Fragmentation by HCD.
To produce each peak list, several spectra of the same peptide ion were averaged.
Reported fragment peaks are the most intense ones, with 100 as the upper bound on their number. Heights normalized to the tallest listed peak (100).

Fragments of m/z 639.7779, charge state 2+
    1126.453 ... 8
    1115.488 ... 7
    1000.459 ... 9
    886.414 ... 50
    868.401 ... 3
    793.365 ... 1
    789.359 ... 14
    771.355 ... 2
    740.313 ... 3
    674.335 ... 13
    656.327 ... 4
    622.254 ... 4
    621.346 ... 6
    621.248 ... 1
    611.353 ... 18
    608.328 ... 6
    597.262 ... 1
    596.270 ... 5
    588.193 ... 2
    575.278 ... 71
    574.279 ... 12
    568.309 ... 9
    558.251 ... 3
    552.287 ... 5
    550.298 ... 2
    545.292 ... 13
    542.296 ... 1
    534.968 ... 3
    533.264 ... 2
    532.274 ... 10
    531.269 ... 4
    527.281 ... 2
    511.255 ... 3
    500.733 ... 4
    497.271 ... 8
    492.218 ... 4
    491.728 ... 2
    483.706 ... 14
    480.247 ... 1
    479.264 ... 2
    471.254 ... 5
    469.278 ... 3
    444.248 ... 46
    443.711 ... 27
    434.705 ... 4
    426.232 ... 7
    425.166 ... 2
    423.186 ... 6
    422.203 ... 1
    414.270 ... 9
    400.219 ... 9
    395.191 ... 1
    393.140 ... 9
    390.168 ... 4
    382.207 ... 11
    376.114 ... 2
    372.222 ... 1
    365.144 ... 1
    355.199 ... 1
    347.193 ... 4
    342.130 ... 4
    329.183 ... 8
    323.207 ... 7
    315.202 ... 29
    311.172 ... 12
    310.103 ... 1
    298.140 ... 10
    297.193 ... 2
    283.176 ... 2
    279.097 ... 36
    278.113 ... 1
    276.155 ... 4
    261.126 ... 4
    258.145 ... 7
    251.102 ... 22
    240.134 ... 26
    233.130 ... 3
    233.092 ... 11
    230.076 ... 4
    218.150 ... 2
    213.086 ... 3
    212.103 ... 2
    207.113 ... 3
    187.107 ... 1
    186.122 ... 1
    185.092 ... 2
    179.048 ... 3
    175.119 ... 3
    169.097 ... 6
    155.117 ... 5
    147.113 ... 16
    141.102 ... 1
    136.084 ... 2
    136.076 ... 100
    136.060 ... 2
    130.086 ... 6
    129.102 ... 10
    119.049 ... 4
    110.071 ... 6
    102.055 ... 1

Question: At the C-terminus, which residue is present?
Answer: Lysine (K).

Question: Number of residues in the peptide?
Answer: It contains 11 residues.

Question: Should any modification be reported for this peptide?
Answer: No modifications to list.

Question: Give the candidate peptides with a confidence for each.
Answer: YDNPDETPAEK
Confidence in the match: almost certain, 99%
Not ruled out: n/a

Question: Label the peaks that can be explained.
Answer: immonium E = 102.055, y1-H2O = 129.102, y1-NH3 = 130.086, immonium Y = 136.076, PA-CO internal = 141.102, y1 = 147.113, PA internal = 169.097, PD-CO internal = 185.092, NP internal = 212.103, PD internal = 213.086, DN internal = 230.076, a2 = 251.102, y2-H2O = 258.145, y2 = 276.155, b2 = 279.097, PAE internal = 298.140, y3-H2O = 329.183, PDE internal = 342.130, y3 = 347.193, a3 = 365.144, b3-NH3 = 376.114, b3 = 393.140, y4-H2O = 426.232, y8-H2O++ = 434.705, y8++ = 443.711, y4 = 444.248, y9-H2O++ = 491.728, y9-NH3++ = 492.218, y9++ = 500.733, y5-H2O = 527.281, y5 = 545.292, y10++ = 558.251, b5-NH3 = 588.193, y6-H2O = 656.327, y6 = 674.335, y7-H2O = 771.355, y7 = 789.359, y8-H2O = 868.401, y8 = 886.414, y9 = 1000.459, y10 = 1115.488

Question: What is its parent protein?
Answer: DNA gyrase inhibitor (sbmC, P33012), residues 52 to 62.

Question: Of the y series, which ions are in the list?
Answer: y1, y2, y3, y4, y5, y6, y7, y8, y9 and y10.

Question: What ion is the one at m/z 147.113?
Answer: Ion: y1. m/z: 147.113. Corresponds to the last residue (K), charge 1+.

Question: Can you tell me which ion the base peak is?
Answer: That's immonium Y at m/z 136.076, in other words the immonium ion of tyrosine.